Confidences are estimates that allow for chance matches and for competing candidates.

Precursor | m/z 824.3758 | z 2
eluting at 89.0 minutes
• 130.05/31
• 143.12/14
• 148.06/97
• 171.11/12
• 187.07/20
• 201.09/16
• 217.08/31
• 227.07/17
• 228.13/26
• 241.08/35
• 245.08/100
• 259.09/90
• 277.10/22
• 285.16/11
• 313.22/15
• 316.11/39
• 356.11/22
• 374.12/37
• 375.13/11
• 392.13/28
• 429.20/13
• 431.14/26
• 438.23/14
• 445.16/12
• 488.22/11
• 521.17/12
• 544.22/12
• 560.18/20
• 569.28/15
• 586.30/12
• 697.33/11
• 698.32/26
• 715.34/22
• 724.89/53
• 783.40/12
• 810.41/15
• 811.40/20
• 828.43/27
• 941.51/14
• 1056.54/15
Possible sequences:
- GLGLNMELLDAEDEE [0.99]
Mods: none
Theoretical neutral mass: 1646.7345 Da
Error: +1.5 ppm
Intensity explained: 84%
Bonds covered: 11 of 14
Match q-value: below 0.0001
Observed mass: 1646.737 Da
Stretches of unproven order: G1-L2, L4-M6
Assigned peaks:
148.06	y1
277.10	y2
392.13	y3
521.17	y4
171.11	b2
228.13	b3
586.30	b6
715.34	b7
828.43	b8
941.51	b9
1056.54	b10
130.05	y1-18
259.09	y2-18
374.12	y3-18
438.23	b5-17
569.28	b6-17
697.33	b7-18
698.32	b7-17
810.41	b8-18
811.40	b8-17
143.12	a2
187.07	internal DA
201.09	internal AE
217.08	internal ED-28
227.07	internal ED-18
245.08	internal ED
285.16	internal GLN
316.11	internal DAE
375.13	internal NME
429.20	internal LDAE
431.14	internal DAED
445.16	internal AEDE
488.22	internal LNME

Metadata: Sample from Paracoccus denitrificans SD1. Experimental condition: material: cells. Enzyme used for proteolysis: trypsin. Instrument: Orbitrap Exploris 480; fragmentation: HCD.